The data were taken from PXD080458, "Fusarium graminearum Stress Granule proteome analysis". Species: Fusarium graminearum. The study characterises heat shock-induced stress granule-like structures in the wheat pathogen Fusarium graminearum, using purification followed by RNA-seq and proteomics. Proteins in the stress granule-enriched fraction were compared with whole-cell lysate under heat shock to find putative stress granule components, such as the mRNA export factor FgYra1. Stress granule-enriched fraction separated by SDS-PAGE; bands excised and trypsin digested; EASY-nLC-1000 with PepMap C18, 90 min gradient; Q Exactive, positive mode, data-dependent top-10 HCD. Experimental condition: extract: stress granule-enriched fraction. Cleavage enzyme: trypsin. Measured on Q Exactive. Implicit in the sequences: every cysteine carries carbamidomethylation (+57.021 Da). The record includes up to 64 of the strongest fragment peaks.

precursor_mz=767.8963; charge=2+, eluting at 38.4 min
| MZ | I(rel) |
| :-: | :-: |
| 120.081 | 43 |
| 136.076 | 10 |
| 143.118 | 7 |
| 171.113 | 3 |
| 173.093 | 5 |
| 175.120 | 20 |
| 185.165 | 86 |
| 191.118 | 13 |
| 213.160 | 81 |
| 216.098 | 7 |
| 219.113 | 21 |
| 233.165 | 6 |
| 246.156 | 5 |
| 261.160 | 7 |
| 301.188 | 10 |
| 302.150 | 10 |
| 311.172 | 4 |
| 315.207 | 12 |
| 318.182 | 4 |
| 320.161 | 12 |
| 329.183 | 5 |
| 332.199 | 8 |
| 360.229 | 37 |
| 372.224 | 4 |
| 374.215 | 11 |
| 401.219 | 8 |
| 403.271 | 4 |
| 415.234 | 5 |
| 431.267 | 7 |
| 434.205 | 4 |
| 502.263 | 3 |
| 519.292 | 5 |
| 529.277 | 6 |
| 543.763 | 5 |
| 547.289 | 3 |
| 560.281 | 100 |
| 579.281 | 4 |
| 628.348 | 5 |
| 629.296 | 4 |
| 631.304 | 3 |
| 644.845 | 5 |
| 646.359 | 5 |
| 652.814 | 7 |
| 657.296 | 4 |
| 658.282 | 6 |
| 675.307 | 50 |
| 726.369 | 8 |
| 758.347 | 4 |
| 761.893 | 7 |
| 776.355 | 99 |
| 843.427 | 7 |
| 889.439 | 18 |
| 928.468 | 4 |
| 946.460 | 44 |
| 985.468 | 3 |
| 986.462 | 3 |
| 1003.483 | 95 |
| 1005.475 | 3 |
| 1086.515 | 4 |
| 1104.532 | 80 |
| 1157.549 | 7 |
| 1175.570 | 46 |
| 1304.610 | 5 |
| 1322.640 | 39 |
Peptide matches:
1) VIFATGGITN[Deamidated]GEQAR (confident)
Molecular formula: C66H107N19O23
Theoretical neutral mass: 1533.7787 Da
Share of listed intensity explained: 89%
Cleavages seen: 12 of 14
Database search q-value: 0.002
Observed mass: 1533.778 Da
Order not shown by the fragments: V1-I2, G11-E12
Fragment assignments:
Imm-F: 120.08
GI-CO internal: 143.12
GI internal: 171.11
AT internal: 173.09
y1: 175.12
a2: 185.17
FA-CO internal: 191.12
b2: 213.16
TGG internal: 216.10
FA internal: 219.11
IF-CO internal: 233.17
y2: 246.16
IF internal: 261.16
FAT-H2O internal: 302.15
FAT internal: 320.16
TGGI internal: 329.18
IFA internal: 332.20
b3: 360.23
y3: 374.22
a4: 403.27
b4: 431.27
y11-H2O++: 543.76
y5: 560.28
y12-H2O++: 579.28
b7-H2O: 628.35
b7: 646.36
y13-H2O++: 652.81
y6-H2O: 657.30
y6-NH3: 658.28
y6: 675.31
y7-H2O: 758.35
y7: 776.36
y8: 889.44
y9: 946.46
y10-H2O: 985.47
y10-NH3: 986.46
y10: 1003.48
y11-H2O: 1086.52
y11: 1104.53
y12-H2O: 1157.55
y12: 1175.57
y13: 1322.64